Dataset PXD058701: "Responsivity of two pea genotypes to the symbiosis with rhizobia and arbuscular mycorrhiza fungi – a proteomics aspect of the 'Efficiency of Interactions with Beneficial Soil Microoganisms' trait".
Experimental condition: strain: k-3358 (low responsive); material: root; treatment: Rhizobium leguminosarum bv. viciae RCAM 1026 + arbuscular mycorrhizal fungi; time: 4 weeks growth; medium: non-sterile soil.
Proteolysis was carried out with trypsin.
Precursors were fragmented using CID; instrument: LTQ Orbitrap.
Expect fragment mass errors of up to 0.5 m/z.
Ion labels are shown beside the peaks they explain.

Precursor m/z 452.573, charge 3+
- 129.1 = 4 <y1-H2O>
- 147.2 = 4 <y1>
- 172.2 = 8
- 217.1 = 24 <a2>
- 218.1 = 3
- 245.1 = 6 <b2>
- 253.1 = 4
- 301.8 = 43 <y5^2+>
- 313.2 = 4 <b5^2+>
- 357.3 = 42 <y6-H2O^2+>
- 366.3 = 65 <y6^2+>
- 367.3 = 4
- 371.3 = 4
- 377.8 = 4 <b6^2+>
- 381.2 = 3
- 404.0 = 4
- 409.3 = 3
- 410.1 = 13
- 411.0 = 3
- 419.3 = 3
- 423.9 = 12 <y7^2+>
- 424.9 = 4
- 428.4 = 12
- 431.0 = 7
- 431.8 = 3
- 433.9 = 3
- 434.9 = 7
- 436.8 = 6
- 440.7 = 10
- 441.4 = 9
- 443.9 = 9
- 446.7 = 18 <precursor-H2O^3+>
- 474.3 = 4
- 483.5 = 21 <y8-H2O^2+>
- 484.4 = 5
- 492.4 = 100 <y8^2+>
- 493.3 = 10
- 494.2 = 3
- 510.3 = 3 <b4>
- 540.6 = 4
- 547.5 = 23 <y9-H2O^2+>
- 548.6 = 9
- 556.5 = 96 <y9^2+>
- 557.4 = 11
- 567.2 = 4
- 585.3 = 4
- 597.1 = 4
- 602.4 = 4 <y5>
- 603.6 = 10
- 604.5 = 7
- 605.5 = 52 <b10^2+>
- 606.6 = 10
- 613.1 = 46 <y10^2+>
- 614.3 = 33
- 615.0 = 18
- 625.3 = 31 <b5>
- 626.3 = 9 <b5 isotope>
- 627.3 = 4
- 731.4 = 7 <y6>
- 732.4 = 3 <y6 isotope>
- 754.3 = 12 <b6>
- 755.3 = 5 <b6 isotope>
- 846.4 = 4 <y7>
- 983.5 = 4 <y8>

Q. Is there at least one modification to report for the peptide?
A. Nope.

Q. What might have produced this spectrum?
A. MIKHDEGRIEK - 0.90

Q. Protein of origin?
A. Asparagine synthetase, nodule [glutamine-hydrolyzing] (AS1, P19251, Pisum sativum), residues 417 to 427; the same sequence is also encoded elsewhere (other genes: 1).

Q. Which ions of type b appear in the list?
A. b2, b4, b5, b6 and b10.

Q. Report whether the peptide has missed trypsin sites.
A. Cleavage was missed after K3 and R8, for a total of 2.